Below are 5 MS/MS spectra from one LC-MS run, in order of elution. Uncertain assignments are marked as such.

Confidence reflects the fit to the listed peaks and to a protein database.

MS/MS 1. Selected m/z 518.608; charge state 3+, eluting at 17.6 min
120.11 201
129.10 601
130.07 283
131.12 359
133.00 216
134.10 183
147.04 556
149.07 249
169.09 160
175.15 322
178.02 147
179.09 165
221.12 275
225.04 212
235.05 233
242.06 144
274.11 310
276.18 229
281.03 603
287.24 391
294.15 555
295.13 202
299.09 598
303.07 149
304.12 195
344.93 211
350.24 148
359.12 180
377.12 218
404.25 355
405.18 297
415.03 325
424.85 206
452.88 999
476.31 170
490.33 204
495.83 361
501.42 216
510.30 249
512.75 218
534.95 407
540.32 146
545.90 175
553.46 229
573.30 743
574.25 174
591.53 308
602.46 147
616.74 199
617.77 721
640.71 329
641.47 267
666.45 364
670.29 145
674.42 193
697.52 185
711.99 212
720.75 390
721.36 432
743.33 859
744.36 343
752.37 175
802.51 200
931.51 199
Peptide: LC[Carbamidomethyl]VLHEKTPVSDR, firm, 99%
Calculated monoisotopic mass: 1552.8032 Da
Cleavages seen: 11 of 12
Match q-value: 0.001
Observed mass: 1552.802 Da
Specificity: one end was not made by the enzyme
Matched peaks:
175.15,y(1)+
274.11,b(2)+
287.24,y(5)++
359.12,y(3)-H2O+
377.12,y(3)+
476.31,y(4)+
512.75,parent-H2O+++
534.95,y(9)++
573.30,y(5)+
574.25,y(5)+ M+1
591.53,y(10)++
640.71,y(11)++
674.42,y(6)+
721.36,y(12)++
752.37,b(6)+
802.51,y(7)+
931.51,y(8)+

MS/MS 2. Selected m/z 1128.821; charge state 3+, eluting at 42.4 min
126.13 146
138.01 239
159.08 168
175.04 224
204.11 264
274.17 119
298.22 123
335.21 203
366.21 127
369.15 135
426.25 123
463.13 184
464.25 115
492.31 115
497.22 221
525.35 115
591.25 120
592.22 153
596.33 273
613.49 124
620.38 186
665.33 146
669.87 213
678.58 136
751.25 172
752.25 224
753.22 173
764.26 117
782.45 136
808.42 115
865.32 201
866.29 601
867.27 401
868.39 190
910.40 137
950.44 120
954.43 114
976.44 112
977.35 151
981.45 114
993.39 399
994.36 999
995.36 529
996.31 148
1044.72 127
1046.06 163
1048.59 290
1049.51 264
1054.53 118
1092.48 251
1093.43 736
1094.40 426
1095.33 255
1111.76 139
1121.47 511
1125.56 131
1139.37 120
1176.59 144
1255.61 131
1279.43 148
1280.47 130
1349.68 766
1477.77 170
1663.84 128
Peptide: LSSQC[Carbamidomethyl]LHQNGETLYNSGDTWVQNC[Carbamidomethyl]QQ[Deamidated]C[Carbamidomethyl]R, speculative, 30%; LSSQC[Carbamidomethyl]LHQNGETLYNSGDTWVQNC[Carbamidomethyl]Q[Deamidated]QC[Carbamidomethyl]R, speculative, 30%; LSSQC[Carbamidomethyl]LHQNGETLYNSGDTWVQN[Deamidated]C[Carbamidomethyl]QQC[Carbamidomethyl]R, speculative, 20%; LSSQC[Carbamidomethyl]LHQNGETLYNSGDTWVQ[Deamidated]NC[Carbamidomethyl]QQC[Carbamidomethyl]R, speculative, 5%
Localization is not certain.
Observed mass: 3383.441 Da
Matched peaks (first sequence):
159.08,imm W
175.04,y(1)+
335.21,y(2)+
592.22,y(4)+
678.58,b(12)++
752.25,y(5)+
866.29,y(6)+
867.27,y(6)+ M+1
954.43,b(8)+
976.44,y(7)-H2O+
977.35,y(7)-NH3+
994.36,y(7)+
995.36,y(7)+ M+1
1093.43,y(8)+
1094.40,y(8)+ M+1
1121.47,y(18)-H2O++
1125.56,b(10)+
1279.43,y(9)+
1280.47,y(9)+ M+1

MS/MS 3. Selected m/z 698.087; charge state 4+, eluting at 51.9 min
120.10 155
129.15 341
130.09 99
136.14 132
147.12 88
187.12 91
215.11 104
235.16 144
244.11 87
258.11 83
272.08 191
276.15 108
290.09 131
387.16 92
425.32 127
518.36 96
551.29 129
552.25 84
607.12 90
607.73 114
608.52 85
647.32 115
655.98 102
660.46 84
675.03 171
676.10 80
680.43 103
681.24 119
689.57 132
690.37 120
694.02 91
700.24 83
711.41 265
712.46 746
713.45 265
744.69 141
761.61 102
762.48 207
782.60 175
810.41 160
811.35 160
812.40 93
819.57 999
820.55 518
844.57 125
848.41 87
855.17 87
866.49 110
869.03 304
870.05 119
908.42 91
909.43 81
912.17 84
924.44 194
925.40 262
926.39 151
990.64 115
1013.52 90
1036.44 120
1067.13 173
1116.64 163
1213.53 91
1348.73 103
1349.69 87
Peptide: C[Carbamidomethyl]KPVN[Deamidated]TFVHEPLVDVQN[Deamidated]VC[Carbamidomethyl]FQEK, fair, 65%; C[Carbamidomethyl]KPVN[Deamidated]TFVHEPLVDVQ[Deamidated]NVC[Carbamidomethyl]FQEK, speculative, 15%; C[Carbamidomethyl]KPVN[Deamidated]TFVHEPLVDVQNVC[Carbamidomethyl]FQ[Deamidated]EK, speculative, 5%; something else, speculative, 15%
Localization is not certain.
Observed mass: 2788.319 Da
Matched peaks (first sequence):
120.10,imm F
129.15,y(1)-H2O+
147.12,y(1)+
258.11,y(2)-H2O+
272.08,b(2)-NH3+
276.15,y(2)+
387.16,y(3)-NH3+
551.29,y(4)+
655.98,b(11)++
711.41,y(5)+
712.46,b(12)++
810.41,y(6)+
819.57,b(14)++
848.41,b(7)+
869.03,b(15)++
908.42,y(7)-NH3+
925.40,y(7)+
926.39,y(7)+ M+1
990.64,b(17)++
1213.53,b(10)+

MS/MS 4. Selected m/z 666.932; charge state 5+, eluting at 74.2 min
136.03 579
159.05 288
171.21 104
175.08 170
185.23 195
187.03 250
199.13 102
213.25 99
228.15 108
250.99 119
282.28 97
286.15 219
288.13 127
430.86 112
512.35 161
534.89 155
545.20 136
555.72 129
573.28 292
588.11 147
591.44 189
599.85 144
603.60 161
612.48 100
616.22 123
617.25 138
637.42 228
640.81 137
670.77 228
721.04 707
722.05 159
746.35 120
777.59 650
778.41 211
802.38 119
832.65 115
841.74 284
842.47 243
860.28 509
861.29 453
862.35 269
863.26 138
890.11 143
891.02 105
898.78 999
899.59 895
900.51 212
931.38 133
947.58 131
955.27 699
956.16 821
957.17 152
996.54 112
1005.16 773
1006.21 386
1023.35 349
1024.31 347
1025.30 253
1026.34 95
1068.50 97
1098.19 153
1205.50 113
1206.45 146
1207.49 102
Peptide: RMPC[Carbamidomethyl]AEDYLSVVLNQ[Deamidated]LC[Carbamidomethyl]VLHEKTPVSDR, tentative, 55%; RMPC[Carbamidomethyl]AEDYLSVVLN[Deamidated]QLC[Carbamidomethyl]VLHEKTPVSDR, speculative, 35%
Localization is not certain.
Observed mass: 3329.624 Da
Matched peaks (first sequence):
136.03,imm Y
175.08,y(1)+
288.13,b(2)+
430.86,b(7)++
512.35,b(8)++
534.89,y(9)++
545.20,b(4)+
573.28,y(5)+
591.44,y(10)++
599.85,y(15)+++
612.48,b(10)++
616.22,b(5)+
637.42,y(16)+++
640.81,y(11)++
721.04,y(12)++
777.59,y(13)++
802.38,y(7)+
860.28,b(7)+
898.78,y(15)++
931.38,y(8)+
955.27,y(16)++
1005.16,y(17)++
1023.35,b(8)+
1068.50,y(9)+
1098.19,y(19)++
1205.50,b(10)-H2O+
1206.45,b(10)-NH3+
1207.49,b(10)-NH3+ M+1

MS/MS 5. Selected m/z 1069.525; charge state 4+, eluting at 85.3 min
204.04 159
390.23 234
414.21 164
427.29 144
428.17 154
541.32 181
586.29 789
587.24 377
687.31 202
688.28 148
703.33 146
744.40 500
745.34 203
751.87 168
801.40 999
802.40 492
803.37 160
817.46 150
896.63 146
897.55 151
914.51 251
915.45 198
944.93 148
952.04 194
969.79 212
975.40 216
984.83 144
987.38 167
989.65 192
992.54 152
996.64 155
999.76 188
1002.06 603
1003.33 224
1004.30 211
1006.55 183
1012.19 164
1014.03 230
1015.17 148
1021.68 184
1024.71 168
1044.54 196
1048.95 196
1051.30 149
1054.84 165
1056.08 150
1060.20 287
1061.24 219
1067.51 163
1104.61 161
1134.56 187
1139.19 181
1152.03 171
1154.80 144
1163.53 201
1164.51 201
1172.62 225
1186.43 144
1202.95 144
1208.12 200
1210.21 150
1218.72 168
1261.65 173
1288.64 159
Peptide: QGQ[Deamidated]IIYNWQGAQSTQDEVAASAILTAQLDEELGGTPVQSR with an M+1 precursor, speculative, 15%; QGQ[Deamidated]IIYNWQGAQSTQDEVAASAILTAQLDEELGGTPVQ[Deamidated]SR, speculative, 10%; QGQ[Deamidated]IIYN[Deamidated]WQGAQSTQDEVAASAILTAQLDEELGGTPVQSR, speculative, 10%; QGQ[Deamidated]IIYNWQ[Deamidated]GAQSTQDEVAASAILTAQLDEELGGTPVQSR, speculative, 5%; something else, tentative, 60%
Observed mass: 4274.071 Da (M+1 peak)
Matched peaks (first sequence):
390.23,y(3)+
428.17,b(4)+
541.32,b(5)+
586.29,y(5)+
587.24,y(5)+ M+1
687.31,y(6)+ or b(6)-NH3+
744.40,y(7)+
745.34,y(7)+ M+1
801.40,y(8)+
802.40,y(8)+ M+1
914.51,y(9)+
999.76,y(19)++
1139.19,b(21)++
1163.53,y(23)++
1172.62,y(11)+

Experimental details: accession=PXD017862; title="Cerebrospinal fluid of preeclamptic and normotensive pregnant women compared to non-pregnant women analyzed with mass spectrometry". The sample under study is from Homo sapiens. CSF (1 mL) taken before anesthetic administration, centrifuged within one hour, stored at -80 °C; label-free LC-MS/MS on an Orbitrap Fusion Lumos. The sample: material: cerebrospinal fluid; clinical group: non-pregnant. Protease for the digest: trypsin. The instrument in this experiment was Orbitrap Fusion Lumos; ions were fragmented by HCD. Fragments were measured at unit resolution, so match them within 0.5 m/z.